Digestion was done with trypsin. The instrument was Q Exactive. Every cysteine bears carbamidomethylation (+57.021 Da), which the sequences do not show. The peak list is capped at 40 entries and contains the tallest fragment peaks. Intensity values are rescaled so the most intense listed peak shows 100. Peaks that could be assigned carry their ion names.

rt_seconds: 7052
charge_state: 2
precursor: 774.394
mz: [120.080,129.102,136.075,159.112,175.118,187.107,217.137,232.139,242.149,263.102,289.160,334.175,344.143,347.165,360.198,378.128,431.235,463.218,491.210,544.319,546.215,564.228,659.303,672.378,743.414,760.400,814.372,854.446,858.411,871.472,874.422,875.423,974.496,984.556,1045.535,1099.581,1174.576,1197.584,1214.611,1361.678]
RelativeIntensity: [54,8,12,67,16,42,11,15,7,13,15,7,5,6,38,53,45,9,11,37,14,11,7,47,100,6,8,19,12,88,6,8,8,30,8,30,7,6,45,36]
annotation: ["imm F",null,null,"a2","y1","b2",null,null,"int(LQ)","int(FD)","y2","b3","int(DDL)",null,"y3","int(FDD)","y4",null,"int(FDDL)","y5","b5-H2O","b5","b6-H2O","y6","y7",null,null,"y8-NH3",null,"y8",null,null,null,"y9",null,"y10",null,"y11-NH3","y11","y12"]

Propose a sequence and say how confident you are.
SVFDDLQAQLAANR
Confidence: 99%
Alternatives: none found

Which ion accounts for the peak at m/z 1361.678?
The peak at m/z 1361.678 belongs to y12, i.e. the last 12 residues (FDDLQAQLAANR), charge 1+.

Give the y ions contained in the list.
y1, y2, y3, y4, y5, y6, y7, y8, y9, y10, y11 and y12.

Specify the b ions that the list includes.
b2, b3 and b5.